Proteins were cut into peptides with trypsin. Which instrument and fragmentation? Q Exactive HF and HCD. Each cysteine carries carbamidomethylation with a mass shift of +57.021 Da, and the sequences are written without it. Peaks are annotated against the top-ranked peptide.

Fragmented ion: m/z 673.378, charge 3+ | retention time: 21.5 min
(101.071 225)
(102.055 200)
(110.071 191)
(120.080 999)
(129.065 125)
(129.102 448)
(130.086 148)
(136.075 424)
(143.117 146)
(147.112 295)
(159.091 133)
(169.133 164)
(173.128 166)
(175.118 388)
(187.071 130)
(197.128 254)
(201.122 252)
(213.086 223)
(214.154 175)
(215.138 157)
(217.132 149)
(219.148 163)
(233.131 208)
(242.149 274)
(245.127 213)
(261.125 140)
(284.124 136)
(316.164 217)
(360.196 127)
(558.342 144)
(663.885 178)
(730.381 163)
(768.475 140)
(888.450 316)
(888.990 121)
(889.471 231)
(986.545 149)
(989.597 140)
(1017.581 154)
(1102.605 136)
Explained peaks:
y1	175.118
y7	730.381
y9	888.450
y16^2+	888.990
b2	129.065
b3	242.149
b9	1017.581
a2	101.071
a3	214.154
internal-PF-CO	217.132
internal-PF	245.127
imm(F)	120.080
imm(Y)	136.075
Rank 1: GALYLRPFVIGTGDNIGVR
Confidence: 0.90
Elemental formula: C92H148N26O25; Monoisotopic mass: 2017.1109 Da; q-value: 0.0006; Observed mass: 2017.112 Da